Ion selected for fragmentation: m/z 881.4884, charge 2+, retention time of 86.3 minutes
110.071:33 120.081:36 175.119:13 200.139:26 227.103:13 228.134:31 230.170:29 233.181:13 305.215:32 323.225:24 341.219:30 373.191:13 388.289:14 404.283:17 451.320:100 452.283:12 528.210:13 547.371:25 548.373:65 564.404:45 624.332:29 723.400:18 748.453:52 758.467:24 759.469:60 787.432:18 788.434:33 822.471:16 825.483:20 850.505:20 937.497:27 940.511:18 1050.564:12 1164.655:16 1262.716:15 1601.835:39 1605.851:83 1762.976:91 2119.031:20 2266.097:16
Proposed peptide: (tmtpro)-FGDVVDC(cam)TLK(tmtpro) - 0.99
Calculated mass: 1760.9628 Da | Precursor mass error: -0.3 ppm | Matched intensity: 29% | Bonds covered: 7 of 9 | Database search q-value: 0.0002
Fragment ions:
- y1+, 451.320
- y2+, 564.404
- y4+, 825.483
- y5+, 940.511
- b1+, 452.283
- b3+, 624.332
- b4+, 723.400
- b5+, 822.471
- b6+, 937.497
- imm. F, 120.081
- whole tag, 305.215

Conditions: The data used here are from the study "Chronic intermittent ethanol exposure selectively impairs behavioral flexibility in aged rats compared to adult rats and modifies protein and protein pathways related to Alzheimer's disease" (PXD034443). The sample comes from Rattus norvegicus. Sample conditions: material: hippocampus; time: young adult (8 weeks old at start); tmt mix: ethanol gavage and water gavage rats; fraction: 5. The digestion used trypsin. The instrument was Q Exactive HF.